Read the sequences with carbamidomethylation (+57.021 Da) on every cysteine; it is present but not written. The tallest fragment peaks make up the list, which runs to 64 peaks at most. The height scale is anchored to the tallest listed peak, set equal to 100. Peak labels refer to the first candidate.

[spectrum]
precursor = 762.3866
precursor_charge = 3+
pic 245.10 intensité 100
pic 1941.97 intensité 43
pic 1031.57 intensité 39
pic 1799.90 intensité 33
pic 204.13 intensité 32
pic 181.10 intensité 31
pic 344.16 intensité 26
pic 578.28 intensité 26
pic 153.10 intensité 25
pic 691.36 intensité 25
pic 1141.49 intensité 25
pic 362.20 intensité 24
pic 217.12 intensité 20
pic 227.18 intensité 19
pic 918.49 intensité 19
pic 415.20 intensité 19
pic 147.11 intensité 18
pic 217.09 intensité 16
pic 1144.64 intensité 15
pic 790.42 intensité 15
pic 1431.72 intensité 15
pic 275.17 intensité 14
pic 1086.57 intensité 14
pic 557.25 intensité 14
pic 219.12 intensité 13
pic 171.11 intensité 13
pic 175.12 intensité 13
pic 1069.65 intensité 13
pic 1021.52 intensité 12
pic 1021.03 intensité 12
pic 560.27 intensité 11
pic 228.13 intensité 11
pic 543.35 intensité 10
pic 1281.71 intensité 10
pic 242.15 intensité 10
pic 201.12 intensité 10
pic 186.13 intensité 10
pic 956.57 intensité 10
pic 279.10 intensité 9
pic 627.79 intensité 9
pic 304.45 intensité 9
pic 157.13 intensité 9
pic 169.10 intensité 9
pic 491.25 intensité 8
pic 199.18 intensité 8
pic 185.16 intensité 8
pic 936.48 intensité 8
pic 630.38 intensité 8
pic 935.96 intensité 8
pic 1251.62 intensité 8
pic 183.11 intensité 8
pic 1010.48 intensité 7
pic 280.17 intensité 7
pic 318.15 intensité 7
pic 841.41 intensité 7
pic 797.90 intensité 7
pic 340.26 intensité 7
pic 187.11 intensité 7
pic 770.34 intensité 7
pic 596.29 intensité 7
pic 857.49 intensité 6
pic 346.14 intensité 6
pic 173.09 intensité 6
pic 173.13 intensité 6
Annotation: {"b2": 245.10, "y19": 1941.97, "y10": 1031.57, "y17": 1799.90, "y2": 204.13, "b2-CH4SO": 181.10, "b3": 344.16, "y6": 578.28, "y7": 691.36, "b11": 1141.49, "y4": 362.20, "internal LL": 227.18, "y9": 918.49, "b4": 415.20, "y1": 147.11, "y11": 1144.64, "y8": 790.42, "b14-CH4SO": 1431.72, "y3": 275.17, "internal VA": 171.11, "y20++": 1021.03, "y6-H2O": 560.27, "internal QV": 228.13, "y12": 1281.71, "internal LQ": 242.15, "internal LS": 201.12, "y2-H2O": 186.13, "b12++": 627.79, "y5": 491.25, "internal LL-CO": 199.18, "internal LS-H2O": 183.11, "b3-CH4SO": 280.17, "internal M[+15.9949]VA": 318.15, "b15++": 797.90, "y2-NH3": 187.11, "y4-NH3++": 173.09, "internal LS-CO": 173.13}
Likeliest peptide: PM[+15.9949]VAATSENSHLLQVLSESAGK [99%]
Modified residues: oxidation on M2 | Molecular formula: C96H161N27O35S | Monoisotopic mass: 2284.1369 Da | Precursor mass error: +0.5 ppm | Explained intensity: 71% | Bond coverage: 16 of 21 | Protein match: G patch domain-containing protein 1 (GPATCH1, Q9BRR8) | Protein's organism: Homo sapiens | Residues whose order the peaks leave open: P1-M2, T6-S10

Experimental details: The sample was sourced from Homo sapiens. Experimental condition: material: cells; extract: streptavidin pull-down of biotinylated proteins. The protein sample was treated with trypsin for digestion. Mass spectrometer used: Q Exactive HF. Processing: isotope clusters collapsed and converted to charge 1; other peaks left as measured.